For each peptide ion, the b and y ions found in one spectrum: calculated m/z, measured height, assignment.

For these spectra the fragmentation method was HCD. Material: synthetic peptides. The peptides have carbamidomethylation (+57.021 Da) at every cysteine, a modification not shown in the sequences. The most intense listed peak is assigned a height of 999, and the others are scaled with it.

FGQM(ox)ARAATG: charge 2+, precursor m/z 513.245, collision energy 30
177.087 (999) [y2]
205.097 (380) [b2]
248.124 (50) [y3]
333.156 (470) [b3]
354.168 (100) [b6^2+]
389.687 (280) [b7^2+]
411.200 (669) [y8^2+]
425.205 (450) [b8^2+]
439.711 (90) [y9^2+]
475.262 (280) [y5]
475.729 (240) [b9^2+]
480.191 (150) [b4]
546.299 (729) [y6]
693.335 (929) [y7]
707.329 (140) [b6]
778.366 (140) [b7]
821.393 (340) [y8]
849.404 (539) [b8]
878.415 (749) [y9]

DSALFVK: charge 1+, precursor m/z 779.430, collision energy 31
147.113 (220) [y1]
246.181 (360) [y2]
274.103 (460) [b3]
387.187 (999) [b4]
393.250 (759) [y3]
506.334 (130) [y4]
534.256 (899) [b5]
633.324 (150) [b6]
664.403 (340) [y6]

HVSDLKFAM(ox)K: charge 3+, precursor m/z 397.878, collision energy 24
147.113 (50) [y1]
237.135 (340) [b2]
256.630 (30) [y4^2+]
294.148 (50) [y2]
320.678 (120) [y5^2+]
324.167 (30) [b3]
340.690 (10) [b6^2+]
365.185 (100) [y3]
377.220 (999) [y6^2+]
414.224 (40) [b7^2+]
439.194 (979) [b4]
449.743 (40) [b8^2+]
478.250 (100) [y8^2+]
512.254 (609) [y4]
523.260 (20) [b9^2+]
527.784 (80) [y9^2+]
552.278 (200) [b5]
640.349 (90) [y5]
680.373 (30) [b6]

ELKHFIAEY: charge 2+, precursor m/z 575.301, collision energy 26
182.081 (868) [y1]
243.134 (83) [b2]
311.124 (333) [y2]
328.182 (12) [b5^2+]
371.229 (59) [b3]
382.161 (333) [y3]
384.724 (36) [b6^2+]
420.242 (143) [b7^2+]
454.237 (83) [y7^2+]
484.764 (999) [b8^2+]
495.245 (71) [y4]
508.288 (83) [b4]
510.779 (190) [y8^2+]
642.313 (59) [y5]
655.356 (274) [b5]
768.440 (642) [b6]
779.372 (131) [y6]
839.477 (630) [b7]
907.467 (250) [y7]
968.520 (452) [b8]

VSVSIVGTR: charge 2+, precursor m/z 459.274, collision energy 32
175.119 (60) [y1]
187.108 (340) [b2]
273.174 (20) [y5^2+]
276.167 (20) [y2]
286.176 (10) [b3]
333.188 (200) [y3]
373.208 (30) [b4]
432.257 (410) [y4]
545.341 (250) [y5]
632.373 (999) [y6]
731.441 (480) [y7]
818.473 (450) [y8]

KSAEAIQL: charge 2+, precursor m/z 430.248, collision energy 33
132.102 (549) [y1]
208.611 (10) [b4^2+]
216.134 (30) [b2]
260.160 (90) [y2]
287.171 (60) [b3]
416.214 (130) [b4]
487.251 (999) [b5]
600.335 (599) [b6]
728.394 (90) [b7]

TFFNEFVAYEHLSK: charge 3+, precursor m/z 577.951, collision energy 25
147.113 (21) [y1]
234.145 (64) [y2]
249.123 (351) [b2]
347.229 (42) [y3]
388.701 (32) [y6^2+]
396.192 (32) [b3]
424.219 (53) [y7^2+]
473.753 (32) [y8^2+]
484.288 (64) [y4]
510.235 (32) [b4]
547.287 (42) [y9^2+]
611.809 (64) [y10^2+]
613.330 (74) [y5]
639.277 (53) [b5]
668.830 (170) [y11^2+]
742.364 (999) [y12^2+]
776.394 (159) [y6]
786.346 (42) [b6]
815.899 (85) [y13^2+]
847.431 (351) [y7]
946.499 (149) [y8]
1093.568 (85) [y9]
1222.610 (42) [y10]